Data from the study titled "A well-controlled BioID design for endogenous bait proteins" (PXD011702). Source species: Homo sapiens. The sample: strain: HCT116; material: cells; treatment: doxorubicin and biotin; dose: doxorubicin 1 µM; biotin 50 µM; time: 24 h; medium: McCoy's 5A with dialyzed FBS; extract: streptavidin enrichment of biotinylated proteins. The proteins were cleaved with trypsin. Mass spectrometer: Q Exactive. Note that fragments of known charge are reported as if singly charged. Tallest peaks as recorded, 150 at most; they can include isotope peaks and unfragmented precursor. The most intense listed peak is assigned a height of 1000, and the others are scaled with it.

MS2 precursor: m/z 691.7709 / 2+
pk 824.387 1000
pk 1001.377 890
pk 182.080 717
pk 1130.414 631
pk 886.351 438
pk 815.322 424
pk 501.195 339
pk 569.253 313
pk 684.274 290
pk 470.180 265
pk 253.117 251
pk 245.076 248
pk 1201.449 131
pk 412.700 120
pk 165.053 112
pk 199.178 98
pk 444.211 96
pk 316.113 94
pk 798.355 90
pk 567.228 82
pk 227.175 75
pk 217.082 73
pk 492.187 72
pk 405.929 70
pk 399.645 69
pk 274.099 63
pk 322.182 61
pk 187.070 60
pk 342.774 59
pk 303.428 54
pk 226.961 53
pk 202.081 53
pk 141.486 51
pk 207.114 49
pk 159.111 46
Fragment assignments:
y(1) +Y: 182.080
y(2) +A: 253.117
b(2) +NS: 202.081
b(4) +MH: 470.180
b(5) +V: 569.253
b(6) +D: 684.274
b(7) +M: 815.322
b(8) +A: 886.351
b(9) +D: 1001.377
b(9) 2+: 501.195
b(10) +E: 1130.414
b(11) +A: 1201.449
b(7)-NH3 2+: 399.645
b(9)-H2O 2+: 492.187
AD internal: 187.070
DE-CO internal: 217.082
DE internal: 245.076
ADE internal: 316.113
Proposed peptide: NSMHVDMADEAY, probability 0.99
PTMs: none | Calculated mass: 1381.5279 Da | Precursor error: -0.4 ppm | Bond coverage: 9 of 11 | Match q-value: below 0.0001 | Protein match: Methylcrotonoyl-CoA carboxylase subunit alpha, mitochondrial (MCCC1, Q96RQ3) | Species: Homo sapiens | Measured neutral mass: 1381.527 Da | Stretches of unproven order: N1-S2, M3-H4